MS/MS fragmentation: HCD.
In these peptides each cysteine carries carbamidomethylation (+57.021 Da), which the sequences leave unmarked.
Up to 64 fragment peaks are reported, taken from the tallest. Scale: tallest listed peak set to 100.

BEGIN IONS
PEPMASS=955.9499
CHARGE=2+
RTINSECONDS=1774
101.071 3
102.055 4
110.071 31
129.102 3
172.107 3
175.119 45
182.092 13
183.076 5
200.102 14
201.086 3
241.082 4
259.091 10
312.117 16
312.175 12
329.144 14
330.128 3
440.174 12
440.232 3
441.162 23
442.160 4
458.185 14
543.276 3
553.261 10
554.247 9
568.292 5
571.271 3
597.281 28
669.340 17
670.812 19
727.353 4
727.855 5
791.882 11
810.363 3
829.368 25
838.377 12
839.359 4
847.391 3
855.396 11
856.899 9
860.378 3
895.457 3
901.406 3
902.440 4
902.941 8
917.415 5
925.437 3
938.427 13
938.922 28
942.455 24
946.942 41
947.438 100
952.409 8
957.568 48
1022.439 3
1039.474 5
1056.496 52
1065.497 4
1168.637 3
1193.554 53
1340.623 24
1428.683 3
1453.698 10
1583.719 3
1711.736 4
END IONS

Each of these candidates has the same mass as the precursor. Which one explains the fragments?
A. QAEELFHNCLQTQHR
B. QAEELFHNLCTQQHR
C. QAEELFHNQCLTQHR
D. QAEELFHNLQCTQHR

B

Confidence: very high
What each peak is: 175.119: y1, 312.175: y2, 440.232: y3, 568.292: y4, 669.340: y5, 829.368: y6, 942.455: y7, 1056.496: y8, 1193.554: y9, 597.281: y9 2+, 1340.623: y10, 670.812: y10 2+, 1453.698: y11, 727.353: y11 2+, 791.882: y12 2+, 200.102: b2, 329.144: b3, 458.185: b4, 571.271: b5, 855.396: b7, 925.437: y7-NH3, 1039.474: y8-NH3, 847.391: y13-H2O 2+, 182.092: b2-H2O, 183.076: b2-NH3, 312.117: b3-NH3, 440.174: b4-H2O, 441.162: b4-NH3, 553.261: b5-H2O, 554.247: b5-NH3, 838.377: b7-NH3, 952.409: b8-NH3, 1065.497: b9-NH3, 860.378: b14-NH3 2+, 101.071: a1, 172.107: a2, 543.276: a5, 946.942: precursor-H2O 2+, 947.438: precursor-NH3 2+, 201.086: internal AE, 241.082: internal EE-H2O, 259.091: internal EE, 330.128: internal AEE, 102.055: E immonium, 110.071: H immonium, 727.855: y11 2+ isotope